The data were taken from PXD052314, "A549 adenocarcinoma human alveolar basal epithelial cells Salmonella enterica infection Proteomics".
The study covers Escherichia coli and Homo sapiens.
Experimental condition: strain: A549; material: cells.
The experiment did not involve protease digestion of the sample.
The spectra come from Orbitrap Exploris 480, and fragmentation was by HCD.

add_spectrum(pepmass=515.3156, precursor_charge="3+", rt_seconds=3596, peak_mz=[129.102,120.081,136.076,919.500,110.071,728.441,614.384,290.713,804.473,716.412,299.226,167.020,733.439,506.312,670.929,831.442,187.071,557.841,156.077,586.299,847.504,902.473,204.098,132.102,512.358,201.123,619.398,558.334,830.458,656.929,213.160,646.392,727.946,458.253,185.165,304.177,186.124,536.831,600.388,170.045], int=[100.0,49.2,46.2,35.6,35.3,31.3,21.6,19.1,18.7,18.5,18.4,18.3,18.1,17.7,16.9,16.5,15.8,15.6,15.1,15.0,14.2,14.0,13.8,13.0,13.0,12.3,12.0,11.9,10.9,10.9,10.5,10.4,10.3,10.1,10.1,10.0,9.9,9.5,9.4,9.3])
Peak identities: y2 +NA = 204.098; y6 = 733.439; y7 +A = 804.473; y8 +D = 919.500; b2 +KG = 186.124; b5 +KVV = 512.358; b10^2 = 557.841; b11^2 +L = 614.384; b12^2 +I = 670.929; b13^2 +N = 727.946; y2-NH3 = 187.071; y6-NH3 = 716.412; y8-NH3 = 902.473; imm. F = 120.081
Best match: KGKVVIDAFRLINA, high, 99%
Modified residues: none; Elemental formula: C71H122N20O18; Theoretical neutral mass: 1542.9246 Da; Intensity explained: 35%; Source protein: 26S proteasome non-ATPase regulatory subunit 14 (PSMD14, O00487); Protein positions: 152-165; Organism: Homo sapiens; Neutral mass: 1542.925 Da; Stretches of unproven order: K1-G2, K3-V5, F9-R10